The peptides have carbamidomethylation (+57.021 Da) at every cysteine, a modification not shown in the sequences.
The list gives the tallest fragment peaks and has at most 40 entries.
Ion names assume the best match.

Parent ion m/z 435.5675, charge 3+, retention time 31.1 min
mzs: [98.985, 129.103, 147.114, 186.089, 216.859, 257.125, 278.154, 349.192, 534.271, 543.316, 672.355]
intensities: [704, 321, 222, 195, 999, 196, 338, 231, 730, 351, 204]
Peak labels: {"129.103": "y1-H2O", "147.114": "y1", "186.089": "int. NA", "257.125": "int. NAA", "278.154": "y2", "349.192": "y3", "534.271": "y5", "543.316": "b5", "672.355": "b6"}
Interpretation: KVTVDEVNAAMK
Posterior probability: 0.99
PTMs: none; Theoretical neutral mass: 1303.6806 Da; Error: +0.1 ppm; Intensity explained: 62%; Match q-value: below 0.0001; From protein: Glyceraldehyde-3-phosphate dehydrogenase (gapC, Q8DVV3); Position in protein: 254-265; Protein's organism: Streptococcus mutans; Neutral mass: 1303.681 Da; Order not fixed by the main ion series: K1-D5, N8-A9

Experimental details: The sample analysed here came from Streptococcus mutans serotype C. Bligh and Dyer protein extraction, trypsin/Lys-C digestion, nanoLC on C18 with a 260 min gradient, Q Exactive HF Orbitrap, label-free, data-dependent acquisition. Digestion: trypsin. Mass spectrometer: Q Exactive HF.